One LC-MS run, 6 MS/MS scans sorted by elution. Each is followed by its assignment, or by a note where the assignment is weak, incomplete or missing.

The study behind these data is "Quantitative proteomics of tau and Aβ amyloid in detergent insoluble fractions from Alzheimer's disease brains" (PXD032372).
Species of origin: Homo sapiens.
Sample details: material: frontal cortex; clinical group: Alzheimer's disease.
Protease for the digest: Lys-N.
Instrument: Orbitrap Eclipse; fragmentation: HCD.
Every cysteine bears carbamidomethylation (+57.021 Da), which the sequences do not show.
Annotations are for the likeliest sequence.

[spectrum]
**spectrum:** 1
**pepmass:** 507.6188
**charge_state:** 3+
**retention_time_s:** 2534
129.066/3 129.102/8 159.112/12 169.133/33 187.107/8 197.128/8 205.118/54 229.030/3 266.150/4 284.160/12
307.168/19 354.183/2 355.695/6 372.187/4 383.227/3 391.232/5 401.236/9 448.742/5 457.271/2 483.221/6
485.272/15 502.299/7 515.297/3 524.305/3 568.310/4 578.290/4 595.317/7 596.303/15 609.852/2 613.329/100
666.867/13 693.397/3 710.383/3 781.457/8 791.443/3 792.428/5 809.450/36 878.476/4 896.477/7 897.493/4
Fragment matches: 515.297 -> b10-H2O++ | 524.305 -> b10++ | 666.867 -> b13++ | 693.397 -> b6+
Leading candidate: KIKGEHPGLSIGDVA [toss-up]
Neutral mass: 1519.835 Da

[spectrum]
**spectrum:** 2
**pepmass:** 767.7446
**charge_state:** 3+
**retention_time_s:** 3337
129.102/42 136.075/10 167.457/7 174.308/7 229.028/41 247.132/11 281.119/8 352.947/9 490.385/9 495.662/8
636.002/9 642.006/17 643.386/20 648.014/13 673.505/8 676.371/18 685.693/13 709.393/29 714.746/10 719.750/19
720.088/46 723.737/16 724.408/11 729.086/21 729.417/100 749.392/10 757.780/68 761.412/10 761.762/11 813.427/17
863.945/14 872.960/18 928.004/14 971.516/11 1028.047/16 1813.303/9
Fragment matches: 136.075 -> Imm-Y | 247.132 -> y2+ | 749.392 -> b13++ | 813.427 -> b14++ | 863.945 -> b15++ | 928.004 -> b16++ | 971.516 -> b17++ | 1028.047 -> b18++
Leading candidate: KTQIDHYVGIARDQTKSIVE [very likely]
Mass error: -0.2 ppm | Explained intensity: 15% | Backbone bonds with an ion: 6 of 19 | Protein match: Reticulon-3 (RTN3, O95197) | Neutral mass: 2300.212 Da

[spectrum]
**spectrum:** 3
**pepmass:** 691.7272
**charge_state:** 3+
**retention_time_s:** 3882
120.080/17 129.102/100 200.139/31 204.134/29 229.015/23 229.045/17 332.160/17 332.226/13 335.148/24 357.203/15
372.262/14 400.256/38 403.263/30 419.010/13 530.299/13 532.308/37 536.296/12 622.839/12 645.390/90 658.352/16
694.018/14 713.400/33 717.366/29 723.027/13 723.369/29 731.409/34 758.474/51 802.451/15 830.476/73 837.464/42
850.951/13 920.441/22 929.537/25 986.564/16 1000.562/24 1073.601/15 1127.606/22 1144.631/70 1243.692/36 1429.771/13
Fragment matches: 120.080 -> Imm-F | 129.102 -> y1-H2O+ | 200.139 -> b2+ | 204.134 -> y2+ | 332.160 -> internal PFS | 332.226 -> y3+ | 357.203 -> b7-H2O++ | 372.262 -> a4+ | 400.256 -> b4+ | 403.263 -> y4+ | 530.299 -> internal PFSVV | 532.308 -> y5+ | 645.390 -> y6+ | 658.352 -> b13++ | 713.400 -> b7-H2O+ | 731.409 -> b7+ | 758.474 -> y7+ | 830.476 -> b8+ | 837.464 -> y16++ | 929.537 -> b9+ | 986.564 -> b10+ | 1000.562 -> y9+ | 1073.601 -> b11+ | 1127.606 -> y11-NH3+ | 1144.631 -> y11+ | 1243.692 -> y12+
Leading candidate: KASIPFSVVGSNQLIEAKGK [near certain]
Mass error: -1.6 ppm | Explained intensity: 78% | Backbone bonds with an ion: 13 of 19 | Protein match: Septin-2 (SEPTIN2, Q15019) | Neutral mass: 2072.160 Da

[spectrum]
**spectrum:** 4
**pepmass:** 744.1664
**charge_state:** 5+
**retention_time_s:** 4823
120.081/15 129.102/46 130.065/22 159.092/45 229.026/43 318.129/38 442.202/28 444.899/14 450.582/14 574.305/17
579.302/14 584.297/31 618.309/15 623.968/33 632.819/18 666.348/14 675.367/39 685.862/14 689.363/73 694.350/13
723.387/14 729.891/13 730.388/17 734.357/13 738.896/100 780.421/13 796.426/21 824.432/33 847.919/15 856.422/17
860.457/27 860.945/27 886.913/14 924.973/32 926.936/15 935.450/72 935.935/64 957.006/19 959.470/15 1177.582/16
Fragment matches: 120.081 -> Imm-F | 159.092 -> Imm-W | 442.202 -> y4+ | 584.297 -> b11++ | 632.819 -> b12++ | 689.363 -> b13++ | 729.891 -> b14-H2O++ | 730.388 -> b14-NH3++ | 738.896 -> b14++ | 796.426 -> y7+ | 860.457 -> b16++ | 924.973 -> b17++ | 1177.582 -> y10+
Leading candidate: KSGTRVDHQTGPIVWGEPGTNGQHAFYQLIHQGT [very likely]
Mass error: -7.7 ppm | Explained intensity: 40% | Backbone bonds with an ion: 9 of 33 | Protein match: Glucose-6-phosphate isomerase (GPI, P06744) | Neutral mass: 3715.796 Da

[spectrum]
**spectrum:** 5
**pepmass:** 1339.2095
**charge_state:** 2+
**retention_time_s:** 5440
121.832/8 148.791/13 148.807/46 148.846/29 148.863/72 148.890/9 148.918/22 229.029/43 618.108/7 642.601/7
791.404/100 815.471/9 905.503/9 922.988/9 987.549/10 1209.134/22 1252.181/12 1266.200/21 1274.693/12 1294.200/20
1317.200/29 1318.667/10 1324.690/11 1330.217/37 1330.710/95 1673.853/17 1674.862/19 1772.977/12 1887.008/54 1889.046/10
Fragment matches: 791.404 -> y6+ | 905.503 -> b8+ | 987.549 -> b9-NH3+ | 1209.134 -> b22++ | 1330.217 -> p-H2O++ | 1330.710 -> p-NH3++ | 1673.853 -> y15+ | 1674.862 -> y15+ M+1 | 1887.008 -> b18+
Leading candidate: KLTGMAFRVPTANVSVVDLTCRLE [toss-up]
Neutral mass: 2676.404 Da

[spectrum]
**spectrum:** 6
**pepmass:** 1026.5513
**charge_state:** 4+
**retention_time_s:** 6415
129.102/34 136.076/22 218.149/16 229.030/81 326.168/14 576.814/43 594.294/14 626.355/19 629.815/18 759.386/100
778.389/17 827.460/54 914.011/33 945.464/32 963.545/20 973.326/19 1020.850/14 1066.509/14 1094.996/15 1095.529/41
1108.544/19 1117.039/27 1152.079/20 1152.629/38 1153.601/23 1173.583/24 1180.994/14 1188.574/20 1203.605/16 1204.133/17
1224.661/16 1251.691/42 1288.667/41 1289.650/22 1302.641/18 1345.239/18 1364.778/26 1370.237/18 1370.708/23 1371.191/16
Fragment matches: 136.076 -> Imm-Y | 218.149 -> y2+ | 326.168 -> internal IDP | 576.814 -> b11++ | 626.355 -> b12++ | 759.386 -> y7+ | 827.460 -> b8+ | 945.464 -> y17-H2O++ | 1152.629 -> b11+ | 1188.574 -> y11+ | 1203.605 -> y22++ | 1251.691 -> b12+ | 1288.667 -> y24++ | 1364.778 -> b13+
Leading candidate: KSLGNVIDPLDVIYGISLQGLHNQLLNSNLDPSEVEKA [very likely]
Mass error: +4.3 ppm | Explained intensity: 45% | Backbone bonds with an ion: 9 of 37 | Protein match: Valine--tRNA ligase (VARS1, P26640) | Neutral mass: 4102.176 Da